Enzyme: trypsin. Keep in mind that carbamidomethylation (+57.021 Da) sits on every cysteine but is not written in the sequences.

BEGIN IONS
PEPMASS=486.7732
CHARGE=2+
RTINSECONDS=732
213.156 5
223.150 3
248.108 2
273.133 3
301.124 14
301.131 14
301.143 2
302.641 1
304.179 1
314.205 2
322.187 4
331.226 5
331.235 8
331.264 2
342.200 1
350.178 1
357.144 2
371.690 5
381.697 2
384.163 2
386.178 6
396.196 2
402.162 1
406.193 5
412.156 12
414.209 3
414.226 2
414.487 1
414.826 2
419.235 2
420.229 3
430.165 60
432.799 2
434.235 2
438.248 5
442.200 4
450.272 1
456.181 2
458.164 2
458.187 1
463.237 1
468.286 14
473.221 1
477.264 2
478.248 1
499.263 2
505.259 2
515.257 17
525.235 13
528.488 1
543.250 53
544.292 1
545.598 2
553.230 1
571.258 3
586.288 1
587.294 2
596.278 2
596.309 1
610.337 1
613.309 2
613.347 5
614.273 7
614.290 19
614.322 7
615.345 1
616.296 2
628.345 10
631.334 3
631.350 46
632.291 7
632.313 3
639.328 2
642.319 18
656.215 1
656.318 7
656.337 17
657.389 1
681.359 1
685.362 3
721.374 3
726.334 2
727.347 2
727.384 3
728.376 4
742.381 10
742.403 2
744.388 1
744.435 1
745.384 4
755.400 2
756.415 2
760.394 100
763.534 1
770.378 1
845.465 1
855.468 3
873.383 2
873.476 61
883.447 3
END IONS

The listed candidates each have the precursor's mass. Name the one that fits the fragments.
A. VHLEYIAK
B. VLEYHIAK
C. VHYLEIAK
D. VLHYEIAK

The answer is B. The number of matched b and y ions is 4 for A, 10 for B, 4 for C and 6 for D.

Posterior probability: 99%
Peaks accounted for: 213.156 b2; 314.205 a3; 322.187 internal-HIA; 331.235 y3; 342.200 b3; 371.690 y6-18^2; 406.193 internal-LEY; 412.156 internal-EYH-18; 414.209 internal-YHI; 430.165 internal-EYH; 468.286 y4; 477.264 a4; 505.259 b4; 543.250 internal-LEYH; 614.322 y5-17; 631.350 y5; 642.319 b5; 742.381 y6-18; 755.400 b6; 760.394 y6; 855.468 y7-18; 873.476 y7